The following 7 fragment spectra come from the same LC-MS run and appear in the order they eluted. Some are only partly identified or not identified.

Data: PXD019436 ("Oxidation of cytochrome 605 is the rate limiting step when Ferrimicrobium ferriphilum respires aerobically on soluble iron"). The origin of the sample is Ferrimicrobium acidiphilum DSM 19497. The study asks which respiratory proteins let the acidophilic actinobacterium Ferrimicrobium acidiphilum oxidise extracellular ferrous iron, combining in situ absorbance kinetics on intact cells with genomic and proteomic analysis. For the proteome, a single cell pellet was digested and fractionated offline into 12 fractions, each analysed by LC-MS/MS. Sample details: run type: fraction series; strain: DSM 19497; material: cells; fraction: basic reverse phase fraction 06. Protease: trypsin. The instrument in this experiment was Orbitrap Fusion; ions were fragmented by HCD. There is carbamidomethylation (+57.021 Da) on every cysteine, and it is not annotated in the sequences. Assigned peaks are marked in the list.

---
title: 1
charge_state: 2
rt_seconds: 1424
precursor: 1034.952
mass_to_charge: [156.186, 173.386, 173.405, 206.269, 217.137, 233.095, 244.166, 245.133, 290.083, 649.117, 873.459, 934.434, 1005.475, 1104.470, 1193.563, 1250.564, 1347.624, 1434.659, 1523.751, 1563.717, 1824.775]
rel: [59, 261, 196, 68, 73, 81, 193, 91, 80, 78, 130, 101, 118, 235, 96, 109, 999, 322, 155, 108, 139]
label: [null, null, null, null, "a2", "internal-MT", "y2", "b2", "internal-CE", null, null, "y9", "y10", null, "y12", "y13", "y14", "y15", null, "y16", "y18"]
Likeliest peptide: IMTCESPGTSATECGSGVPK, high, 90%
Explained intensity: 68%

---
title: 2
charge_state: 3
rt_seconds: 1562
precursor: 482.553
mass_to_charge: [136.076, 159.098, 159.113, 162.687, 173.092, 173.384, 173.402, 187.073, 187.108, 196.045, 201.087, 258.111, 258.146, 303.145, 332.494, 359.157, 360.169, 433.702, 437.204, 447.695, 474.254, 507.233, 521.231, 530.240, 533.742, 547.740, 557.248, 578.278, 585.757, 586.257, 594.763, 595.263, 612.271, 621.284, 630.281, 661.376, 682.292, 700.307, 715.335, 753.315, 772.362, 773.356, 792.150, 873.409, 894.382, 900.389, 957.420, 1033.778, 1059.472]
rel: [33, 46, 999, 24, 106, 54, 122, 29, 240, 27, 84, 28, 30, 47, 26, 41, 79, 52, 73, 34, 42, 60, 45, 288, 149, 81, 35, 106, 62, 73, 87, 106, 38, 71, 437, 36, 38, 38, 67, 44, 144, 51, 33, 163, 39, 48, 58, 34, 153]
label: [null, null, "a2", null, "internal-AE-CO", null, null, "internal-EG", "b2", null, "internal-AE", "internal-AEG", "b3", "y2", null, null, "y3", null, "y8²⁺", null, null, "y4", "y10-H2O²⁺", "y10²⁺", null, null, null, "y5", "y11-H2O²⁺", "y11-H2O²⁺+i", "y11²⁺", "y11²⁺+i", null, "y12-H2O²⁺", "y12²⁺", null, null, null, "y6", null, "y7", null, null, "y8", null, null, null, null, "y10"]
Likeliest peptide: SVAEGETGHAFGHF, very high, 99%
Explained intensity: 75%

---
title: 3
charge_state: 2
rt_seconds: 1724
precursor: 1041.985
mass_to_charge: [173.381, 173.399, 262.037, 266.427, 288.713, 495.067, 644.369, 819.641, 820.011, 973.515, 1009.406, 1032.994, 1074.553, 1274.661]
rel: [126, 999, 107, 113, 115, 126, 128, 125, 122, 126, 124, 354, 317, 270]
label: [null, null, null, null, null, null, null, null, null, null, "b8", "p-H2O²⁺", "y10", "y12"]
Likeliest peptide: EYEYSHSITVSPDSELAR, low, 60%

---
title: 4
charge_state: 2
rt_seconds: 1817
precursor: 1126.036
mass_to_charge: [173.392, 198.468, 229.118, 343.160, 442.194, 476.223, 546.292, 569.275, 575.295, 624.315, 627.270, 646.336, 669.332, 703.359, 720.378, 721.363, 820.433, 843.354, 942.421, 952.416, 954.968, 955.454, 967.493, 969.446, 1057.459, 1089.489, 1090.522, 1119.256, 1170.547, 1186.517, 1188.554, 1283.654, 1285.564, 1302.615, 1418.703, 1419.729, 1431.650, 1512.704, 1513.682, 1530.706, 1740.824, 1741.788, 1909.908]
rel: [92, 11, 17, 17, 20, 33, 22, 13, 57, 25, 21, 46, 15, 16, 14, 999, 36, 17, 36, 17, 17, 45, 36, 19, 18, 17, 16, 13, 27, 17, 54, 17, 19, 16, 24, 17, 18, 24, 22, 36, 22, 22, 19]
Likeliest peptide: no reliable match

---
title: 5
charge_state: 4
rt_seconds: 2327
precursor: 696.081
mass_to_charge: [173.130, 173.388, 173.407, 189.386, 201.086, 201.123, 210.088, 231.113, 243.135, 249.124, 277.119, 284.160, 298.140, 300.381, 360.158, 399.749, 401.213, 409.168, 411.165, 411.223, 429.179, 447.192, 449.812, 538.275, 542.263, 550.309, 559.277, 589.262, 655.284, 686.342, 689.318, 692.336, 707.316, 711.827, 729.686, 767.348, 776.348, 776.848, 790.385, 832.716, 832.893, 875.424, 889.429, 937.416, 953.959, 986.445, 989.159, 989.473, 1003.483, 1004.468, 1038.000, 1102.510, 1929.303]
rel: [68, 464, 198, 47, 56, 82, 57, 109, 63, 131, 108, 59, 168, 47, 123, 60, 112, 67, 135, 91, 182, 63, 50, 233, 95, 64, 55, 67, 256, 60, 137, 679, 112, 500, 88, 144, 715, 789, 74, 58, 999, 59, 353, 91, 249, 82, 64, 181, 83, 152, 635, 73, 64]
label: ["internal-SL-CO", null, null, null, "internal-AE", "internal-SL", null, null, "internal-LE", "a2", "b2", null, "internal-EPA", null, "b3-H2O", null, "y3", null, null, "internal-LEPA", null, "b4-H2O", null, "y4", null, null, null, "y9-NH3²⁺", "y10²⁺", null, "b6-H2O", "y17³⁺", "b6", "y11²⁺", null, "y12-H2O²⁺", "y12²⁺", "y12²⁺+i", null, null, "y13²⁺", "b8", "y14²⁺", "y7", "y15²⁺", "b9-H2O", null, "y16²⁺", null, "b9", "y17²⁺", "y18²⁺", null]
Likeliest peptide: Q(deam)FTSLEPAEIIEIDQEFHDHPER, very high, 98%
Explained intensity: 78%

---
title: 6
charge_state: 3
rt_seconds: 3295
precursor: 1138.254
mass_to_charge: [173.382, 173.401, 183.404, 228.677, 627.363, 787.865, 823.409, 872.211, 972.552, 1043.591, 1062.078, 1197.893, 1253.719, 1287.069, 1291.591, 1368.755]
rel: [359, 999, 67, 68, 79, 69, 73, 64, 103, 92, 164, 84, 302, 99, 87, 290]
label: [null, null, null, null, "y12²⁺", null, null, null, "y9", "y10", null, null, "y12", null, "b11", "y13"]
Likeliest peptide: SYFSPSFSQLFPNAAISSIDPLASQAAVDLLR, low, 60%

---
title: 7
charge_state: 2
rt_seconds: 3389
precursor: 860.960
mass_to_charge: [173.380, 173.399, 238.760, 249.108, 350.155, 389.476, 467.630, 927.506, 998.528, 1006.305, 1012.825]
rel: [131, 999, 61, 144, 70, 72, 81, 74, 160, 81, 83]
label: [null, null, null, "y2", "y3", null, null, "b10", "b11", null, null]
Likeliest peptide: SALQNAASIAALFLTTE, high, 90%
Explained intensity: 23%